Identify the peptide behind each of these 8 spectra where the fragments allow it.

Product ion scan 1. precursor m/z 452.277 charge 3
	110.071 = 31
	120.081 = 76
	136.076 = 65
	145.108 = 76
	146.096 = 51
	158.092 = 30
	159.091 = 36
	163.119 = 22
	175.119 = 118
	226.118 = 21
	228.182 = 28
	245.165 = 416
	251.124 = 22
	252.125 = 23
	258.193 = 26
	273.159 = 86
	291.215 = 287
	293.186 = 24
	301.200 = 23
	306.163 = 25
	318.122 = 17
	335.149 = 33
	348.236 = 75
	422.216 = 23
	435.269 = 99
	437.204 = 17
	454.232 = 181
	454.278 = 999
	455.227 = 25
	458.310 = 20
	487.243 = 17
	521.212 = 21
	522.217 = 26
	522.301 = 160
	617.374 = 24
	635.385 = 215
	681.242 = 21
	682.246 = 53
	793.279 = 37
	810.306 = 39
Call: no confident match
Neutral mass: 1353.809 Da

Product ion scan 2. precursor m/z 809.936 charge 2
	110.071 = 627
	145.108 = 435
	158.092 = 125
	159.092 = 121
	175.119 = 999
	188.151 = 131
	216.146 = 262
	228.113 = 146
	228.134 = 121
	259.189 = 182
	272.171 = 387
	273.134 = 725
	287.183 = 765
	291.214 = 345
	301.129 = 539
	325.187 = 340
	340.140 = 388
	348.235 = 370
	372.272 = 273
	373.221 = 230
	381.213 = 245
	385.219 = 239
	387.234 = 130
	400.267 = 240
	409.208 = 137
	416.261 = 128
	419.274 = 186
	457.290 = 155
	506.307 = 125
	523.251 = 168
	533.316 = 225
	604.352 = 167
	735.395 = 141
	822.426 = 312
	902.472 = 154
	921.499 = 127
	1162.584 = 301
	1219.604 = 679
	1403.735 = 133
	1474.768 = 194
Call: unassigned
Neutral mass: 1617.857 Da

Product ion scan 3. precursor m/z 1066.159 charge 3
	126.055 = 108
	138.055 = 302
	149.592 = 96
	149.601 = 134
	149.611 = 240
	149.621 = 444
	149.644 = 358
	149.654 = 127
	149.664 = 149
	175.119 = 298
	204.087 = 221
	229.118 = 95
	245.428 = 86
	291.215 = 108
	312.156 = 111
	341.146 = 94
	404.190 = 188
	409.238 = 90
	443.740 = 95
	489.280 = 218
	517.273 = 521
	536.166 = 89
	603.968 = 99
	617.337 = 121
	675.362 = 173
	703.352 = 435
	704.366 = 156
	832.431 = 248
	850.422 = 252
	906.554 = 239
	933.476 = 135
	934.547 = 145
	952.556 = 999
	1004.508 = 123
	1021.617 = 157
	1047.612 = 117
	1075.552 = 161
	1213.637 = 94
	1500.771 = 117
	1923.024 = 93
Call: unassigned
Neutral mass: 3195.455 Da

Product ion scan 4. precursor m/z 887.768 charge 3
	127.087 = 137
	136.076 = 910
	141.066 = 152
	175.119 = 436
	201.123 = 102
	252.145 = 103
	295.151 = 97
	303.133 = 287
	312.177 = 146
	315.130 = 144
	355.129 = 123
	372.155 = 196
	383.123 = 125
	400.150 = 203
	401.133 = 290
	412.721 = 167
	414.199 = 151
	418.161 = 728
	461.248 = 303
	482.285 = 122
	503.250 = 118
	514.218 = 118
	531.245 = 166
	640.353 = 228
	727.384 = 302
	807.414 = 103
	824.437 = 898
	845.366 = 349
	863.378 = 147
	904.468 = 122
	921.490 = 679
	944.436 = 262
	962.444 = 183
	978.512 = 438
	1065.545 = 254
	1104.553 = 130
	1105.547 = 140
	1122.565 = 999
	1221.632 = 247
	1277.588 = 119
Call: none found
Neutral mass: 2660.282 Da

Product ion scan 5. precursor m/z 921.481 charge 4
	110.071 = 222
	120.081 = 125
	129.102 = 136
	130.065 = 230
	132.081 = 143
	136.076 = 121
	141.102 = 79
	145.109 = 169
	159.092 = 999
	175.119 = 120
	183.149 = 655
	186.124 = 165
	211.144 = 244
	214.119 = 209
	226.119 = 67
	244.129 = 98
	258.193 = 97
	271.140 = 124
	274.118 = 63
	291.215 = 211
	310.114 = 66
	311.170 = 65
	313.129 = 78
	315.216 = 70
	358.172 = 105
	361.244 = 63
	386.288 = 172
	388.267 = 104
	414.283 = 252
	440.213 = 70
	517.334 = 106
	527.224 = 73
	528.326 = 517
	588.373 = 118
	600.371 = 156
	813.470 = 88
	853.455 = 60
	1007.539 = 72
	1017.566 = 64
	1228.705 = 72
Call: not identified
Neutral mass: 3681.895 Da

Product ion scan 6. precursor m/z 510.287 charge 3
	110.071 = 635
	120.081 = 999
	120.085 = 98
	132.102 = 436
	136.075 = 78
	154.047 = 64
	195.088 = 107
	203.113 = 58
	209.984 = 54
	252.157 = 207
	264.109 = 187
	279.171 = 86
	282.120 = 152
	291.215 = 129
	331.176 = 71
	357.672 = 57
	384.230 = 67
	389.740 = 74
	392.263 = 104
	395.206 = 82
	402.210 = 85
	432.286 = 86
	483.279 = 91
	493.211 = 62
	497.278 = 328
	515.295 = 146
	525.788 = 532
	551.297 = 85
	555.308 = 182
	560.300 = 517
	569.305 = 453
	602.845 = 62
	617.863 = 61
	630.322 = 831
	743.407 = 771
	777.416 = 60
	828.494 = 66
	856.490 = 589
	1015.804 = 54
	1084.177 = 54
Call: no confident match
Neutral mass: 1527.839 Da

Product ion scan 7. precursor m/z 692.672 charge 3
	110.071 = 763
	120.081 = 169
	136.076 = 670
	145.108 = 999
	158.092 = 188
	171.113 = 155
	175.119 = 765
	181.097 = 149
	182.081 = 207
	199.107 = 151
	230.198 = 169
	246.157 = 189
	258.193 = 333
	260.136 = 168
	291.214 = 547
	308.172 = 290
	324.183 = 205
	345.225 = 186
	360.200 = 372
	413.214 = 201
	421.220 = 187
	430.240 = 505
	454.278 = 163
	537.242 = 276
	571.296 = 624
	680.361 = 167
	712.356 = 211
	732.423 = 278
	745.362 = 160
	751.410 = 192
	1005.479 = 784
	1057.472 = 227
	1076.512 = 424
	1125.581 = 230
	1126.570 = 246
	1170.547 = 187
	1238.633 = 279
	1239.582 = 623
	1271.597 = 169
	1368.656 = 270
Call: none found
Neutral mass: 2074.994 Da

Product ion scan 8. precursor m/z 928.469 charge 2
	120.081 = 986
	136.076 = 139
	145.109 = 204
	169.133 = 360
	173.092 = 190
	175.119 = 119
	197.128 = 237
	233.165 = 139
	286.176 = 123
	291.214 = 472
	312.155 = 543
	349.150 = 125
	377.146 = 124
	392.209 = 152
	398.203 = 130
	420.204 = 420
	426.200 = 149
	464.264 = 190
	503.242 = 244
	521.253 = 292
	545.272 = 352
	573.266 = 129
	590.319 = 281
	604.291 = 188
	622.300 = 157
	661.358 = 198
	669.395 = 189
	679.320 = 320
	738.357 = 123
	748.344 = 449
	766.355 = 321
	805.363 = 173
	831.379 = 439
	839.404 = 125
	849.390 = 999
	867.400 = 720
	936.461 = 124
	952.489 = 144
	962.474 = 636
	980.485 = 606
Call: (+144.10)-SGMTTGSTLPVDGGFLAT (probable)
Mods: an iTRAQ 4-plex tag on the N-terminus
Elemental formula: C77[13C]3H130N19[15N]O28S
Neutral mass: 1854.923 Da
What each peak is: 120.081 -> Imm-F, 145.109 -> whole tag, 169.133 -> internal-PV-CO, 173.092 -> y2-H2O, 197.128 -> internal-PV, 286.176 -> y3-H2O, 312.155 -> internal-PVD, 377.146 -> internal-DGGF, 392.209 -> a3, 420.204 -> b3, 426.200 -> internal-PVDGG, 503.242 -> b4-H2O, 521.253 -> b4, 573.266 -> internal-PVDGGF, 604.291 -> b5-H2O, 622.300 -> b5, 679.320 -> b6, 738.357 -> a7, 748.344 -> b7-H2O, 766.355 -> b7, 839.404 -> a8, 849.390 -> b8-H2O, 867.400 -> b8, 952.489 -> a9, 962.474 -> b9-H2O, 980.485 -> b9

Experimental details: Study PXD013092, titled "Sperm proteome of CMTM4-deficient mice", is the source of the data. The origin of the sample is Mus musculus. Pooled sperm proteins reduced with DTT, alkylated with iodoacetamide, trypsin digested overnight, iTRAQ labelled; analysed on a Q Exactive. Recorded for this sample: material: sperm; itraq mix: Cmtm4 knockout and wild type. Digestion was done with trypsin. Spectra from Q Exactive.